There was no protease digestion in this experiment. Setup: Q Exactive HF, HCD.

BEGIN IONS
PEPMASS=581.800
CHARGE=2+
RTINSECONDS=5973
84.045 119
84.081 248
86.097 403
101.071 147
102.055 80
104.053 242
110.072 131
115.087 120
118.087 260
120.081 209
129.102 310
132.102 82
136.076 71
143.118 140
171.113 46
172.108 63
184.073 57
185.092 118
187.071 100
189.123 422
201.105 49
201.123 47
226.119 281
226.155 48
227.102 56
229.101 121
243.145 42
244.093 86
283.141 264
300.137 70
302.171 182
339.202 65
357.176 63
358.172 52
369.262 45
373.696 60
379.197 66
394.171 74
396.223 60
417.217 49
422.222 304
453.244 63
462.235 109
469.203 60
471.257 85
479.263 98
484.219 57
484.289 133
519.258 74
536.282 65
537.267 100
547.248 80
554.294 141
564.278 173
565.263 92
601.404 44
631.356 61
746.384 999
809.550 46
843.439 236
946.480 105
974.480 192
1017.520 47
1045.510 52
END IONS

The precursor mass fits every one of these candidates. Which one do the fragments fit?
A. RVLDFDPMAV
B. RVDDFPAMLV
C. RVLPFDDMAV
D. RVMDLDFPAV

Answer: A
The b and y ion matches total 12 for A, 2 for B, 7 for C and 4 for D.

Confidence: 99%
Identified fragments: 86.097 imm L/I | 104.053 imm M | 118.087 y1 | 120.081 imm F | 171.113 y2-H2O | 189.123 y2 | 201.105 internal PM-CO | 229.101 internal PM | 300.137 internal PMA | 369.262 b3 | 373.696 b6++ | 417.217 y4 | 422.222 b7++ | 484.289 b4 | 631.356 b5 | 746.384 b6 | 843.439 b7 | 946.480 a8 | 974.480 b8 | 1017.520 a9 | 1045.510 b9